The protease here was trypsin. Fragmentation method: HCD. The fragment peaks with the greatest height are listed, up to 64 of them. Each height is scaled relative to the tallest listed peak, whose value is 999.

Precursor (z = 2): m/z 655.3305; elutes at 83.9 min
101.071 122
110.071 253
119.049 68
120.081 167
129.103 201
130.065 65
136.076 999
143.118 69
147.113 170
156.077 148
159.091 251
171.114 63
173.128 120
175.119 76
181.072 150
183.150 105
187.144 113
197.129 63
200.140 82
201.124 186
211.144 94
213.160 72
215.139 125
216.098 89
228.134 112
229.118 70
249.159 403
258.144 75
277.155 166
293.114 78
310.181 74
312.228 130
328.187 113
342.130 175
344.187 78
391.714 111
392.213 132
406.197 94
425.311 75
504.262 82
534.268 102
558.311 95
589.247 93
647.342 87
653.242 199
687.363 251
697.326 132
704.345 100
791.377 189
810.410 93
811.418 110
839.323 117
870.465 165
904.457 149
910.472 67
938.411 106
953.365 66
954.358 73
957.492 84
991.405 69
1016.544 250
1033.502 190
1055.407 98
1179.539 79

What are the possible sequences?
LYELSAEDLEK
Match confidence: firm

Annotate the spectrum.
{"y1": 147.113, "y4": 504.262, "y6": 704.345, "y7": 791.377, "y8": 904.457, "y9": 1033.502, "b2": 277.155, "b3": 406.197, "y1-H2O": 129.103, "y2-H2O": 258.144, "y10-NH3": 1179.539, "a2": 249.159, "imm. Y": 136.076}

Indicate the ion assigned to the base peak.
m/z 136.076 represents imm. Y, namely the immonium ion of tyrosine.

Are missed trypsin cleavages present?
Zero.

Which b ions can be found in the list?
b2 and b3.